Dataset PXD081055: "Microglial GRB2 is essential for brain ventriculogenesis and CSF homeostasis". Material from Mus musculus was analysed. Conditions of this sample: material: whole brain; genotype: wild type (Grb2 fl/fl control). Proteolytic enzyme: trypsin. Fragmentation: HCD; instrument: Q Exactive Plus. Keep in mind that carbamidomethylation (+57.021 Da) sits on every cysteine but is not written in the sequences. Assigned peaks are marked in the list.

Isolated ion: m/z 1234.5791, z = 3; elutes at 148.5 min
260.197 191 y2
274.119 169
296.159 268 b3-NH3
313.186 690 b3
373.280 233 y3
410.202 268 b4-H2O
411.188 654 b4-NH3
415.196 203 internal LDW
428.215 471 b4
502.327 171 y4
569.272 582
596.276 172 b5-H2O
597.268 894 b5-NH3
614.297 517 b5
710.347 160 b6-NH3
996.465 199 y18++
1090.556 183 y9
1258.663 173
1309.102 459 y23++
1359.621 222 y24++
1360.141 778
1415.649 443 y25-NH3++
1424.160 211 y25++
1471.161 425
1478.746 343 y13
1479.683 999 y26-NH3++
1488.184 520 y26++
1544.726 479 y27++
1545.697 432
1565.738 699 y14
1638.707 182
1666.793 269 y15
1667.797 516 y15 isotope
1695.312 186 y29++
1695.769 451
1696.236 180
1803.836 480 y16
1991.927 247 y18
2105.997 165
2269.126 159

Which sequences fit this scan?
QALDWIQETGEYYLSTHTSTGETTEETQELLK
Match confidence: 0.99
Competing matches: none close

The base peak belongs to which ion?
The identity of the m/z 1479.683 peak is y26-NH3++: the last 26 residues (QETGEYYLSTHTSTGETTEETQELLK), charge 2+ after loss of ammonia.

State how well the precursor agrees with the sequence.
Theoretical m/z = 1234.5829, thus error = -3.1 ppm.

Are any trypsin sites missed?
There are none.

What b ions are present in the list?
b3, b4 and b5.